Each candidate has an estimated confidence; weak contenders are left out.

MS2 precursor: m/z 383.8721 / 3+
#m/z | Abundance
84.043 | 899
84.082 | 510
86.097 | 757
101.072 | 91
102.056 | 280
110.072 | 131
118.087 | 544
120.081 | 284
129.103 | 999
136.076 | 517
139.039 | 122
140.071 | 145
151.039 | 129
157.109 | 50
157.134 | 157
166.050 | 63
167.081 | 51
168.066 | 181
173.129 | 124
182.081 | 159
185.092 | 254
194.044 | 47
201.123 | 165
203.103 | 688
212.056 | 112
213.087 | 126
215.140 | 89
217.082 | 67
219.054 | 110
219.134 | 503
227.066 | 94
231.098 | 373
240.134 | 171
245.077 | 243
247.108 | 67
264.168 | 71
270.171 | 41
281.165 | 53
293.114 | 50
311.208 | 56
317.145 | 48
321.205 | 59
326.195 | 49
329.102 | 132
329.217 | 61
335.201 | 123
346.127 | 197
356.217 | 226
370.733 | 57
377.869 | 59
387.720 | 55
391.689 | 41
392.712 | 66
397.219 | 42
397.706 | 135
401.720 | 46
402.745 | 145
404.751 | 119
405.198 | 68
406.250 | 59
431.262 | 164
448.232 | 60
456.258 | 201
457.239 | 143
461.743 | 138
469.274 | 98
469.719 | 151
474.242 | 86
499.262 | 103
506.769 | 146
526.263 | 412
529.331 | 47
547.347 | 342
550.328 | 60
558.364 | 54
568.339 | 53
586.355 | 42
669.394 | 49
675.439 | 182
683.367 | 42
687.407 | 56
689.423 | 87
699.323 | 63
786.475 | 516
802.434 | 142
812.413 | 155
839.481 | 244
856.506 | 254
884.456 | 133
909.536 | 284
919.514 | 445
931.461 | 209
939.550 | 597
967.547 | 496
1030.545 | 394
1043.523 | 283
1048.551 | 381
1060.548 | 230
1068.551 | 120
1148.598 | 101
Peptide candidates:
#1 TEDEKSKLTV [secure, 99%]
Modified residues: none
Theoretical neutral mass: 1148.5925 Da
Error: +1.7 ppm
Bonds covered: 7 of 9
Protein: Optineurin (OPTN, Q96CV9)
Organism: Homo sapiens
Explained peaks: 84.043 = immonium E-H2O; 84.082 = immonium K-NH3; 86.097 = immonium L/I; 102.056 = immonium E; 118.087 = y1; 201.123 = y2-H2O; 203.103 = a2; 213.087 = b2-H2O; 219.134 = y2; 231.098 = b2; 329.217 = y6-H2O^2+; 346.127 = b3; 377.869 = parent-H2O^3+; 402.745 = y7^2+; 457.239 = b8-H2O^2+; 529.331 = y5-H2O; 547.347 = y5; 675.439 = y6; 786.475 = y7-H2O; 919.514 = y8; 931.461 = b8; 1030.545 = y9-H2O; 1048.551 = y9

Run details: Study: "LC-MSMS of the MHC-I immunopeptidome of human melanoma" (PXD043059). The sample is from Homo sapiens. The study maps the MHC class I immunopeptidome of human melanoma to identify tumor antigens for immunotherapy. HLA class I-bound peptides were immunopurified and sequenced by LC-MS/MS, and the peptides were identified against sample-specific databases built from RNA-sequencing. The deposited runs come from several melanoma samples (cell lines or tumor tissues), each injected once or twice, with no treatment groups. No protease was added before measurement. The experiment used orbitrap as its mass spectrometer.